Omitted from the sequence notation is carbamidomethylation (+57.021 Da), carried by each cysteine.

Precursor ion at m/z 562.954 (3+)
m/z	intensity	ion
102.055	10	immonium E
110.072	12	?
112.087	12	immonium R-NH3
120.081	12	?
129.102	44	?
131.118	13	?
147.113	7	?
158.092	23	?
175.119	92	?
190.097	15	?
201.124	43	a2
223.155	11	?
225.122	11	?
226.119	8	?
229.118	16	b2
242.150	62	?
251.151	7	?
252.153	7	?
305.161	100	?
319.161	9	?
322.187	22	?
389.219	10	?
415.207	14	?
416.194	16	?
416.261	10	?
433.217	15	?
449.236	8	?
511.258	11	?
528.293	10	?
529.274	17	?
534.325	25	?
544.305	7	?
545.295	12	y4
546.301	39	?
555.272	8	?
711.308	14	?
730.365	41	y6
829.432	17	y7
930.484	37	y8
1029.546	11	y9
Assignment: VEEGDKVTVGQCRPL 90%
PTMs: only the fixed ones; Chemical formula: C70H119N21O25S; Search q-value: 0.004; Protein's organism: Neurospora crassa; Precursor neutral mass: 1685.840 Da

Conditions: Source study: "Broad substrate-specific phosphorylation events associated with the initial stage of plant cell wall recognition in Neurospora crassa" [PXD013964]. Organism of origin: Neurospora crassa. Recorded for this sample: strain: FGSC 2489; genotype: wild type; medium: Vogel's salts, pre-grown on 2% sucrose; treatment: glucomannodextrins; dose: 2 mM; time: 2 minute. For digestion, trypsin was used. Acquisition was done on Q Exactive.